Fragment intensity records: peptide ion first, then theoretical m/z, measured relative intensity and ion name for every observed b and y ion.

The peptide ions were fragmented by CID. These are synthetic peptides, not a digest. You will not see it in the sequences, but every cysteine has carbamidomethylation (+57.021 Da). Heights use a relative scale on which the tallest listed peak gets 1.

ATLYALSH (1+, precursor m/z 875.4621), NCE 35
286.1761, 0.02 (b3)
356.1928, 0.45 (y3)
427.2299, 0.52 (y4)
449.2395, 0.20 (b4)
520.2766, 0.48 (b5)
590.2933, 0.70 (y5)
633.3607, 1.00 (b6)
703.3774, 0.55 (y6)
720.3926, 0.93 (b7)
804.4250, 0.20 (y7)

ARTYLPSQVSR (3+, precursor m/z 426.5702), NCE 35
262.1510, 0.10 (y2)
303.1739, 0.20 (b5(2+))
329.1932, 0.20 (b3)
337.1850, 0.80 (y6(2+))
351.7003, 0.10 (b6(2+))
361.2194, 0.20 (y3)
395.2163, 0.15 (b7(2+))
459.2456, 0.20 (b8(2+))
489.2780, 0.10 (y4)
492.2565, 0.25 (b4)
508.7798, 0.15 (b9(2+))
576.3100, 0.10 (y5)
605.3406, 1.00 (b5)
673.3628, 0.15 (y6)

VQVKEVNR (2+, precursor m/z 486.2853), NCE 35
175.1190, 0.08 (y1)
228.1343, 0.66 (b2)
289.1619, 0.05 (y2)
323.1876, 0.04 (y5(2+))
327.2027, 0.17 (b3)
372.7218, 0.31 (y6(2+))
388.2303, 0.19 (y3)
399.2294, 0.02 (b7(2+))
436.7511, 0.19 (y7(2+))
455.2976, 0.12 (b4)
517.2729, 0.51 (y4)
584.3402, 0.10 (b5)
645.3679, 0.68 (y5)
683.4086, 0.03 (b6)
744.4363, 1.00 (y6)
797.4516, 0.04 (b7)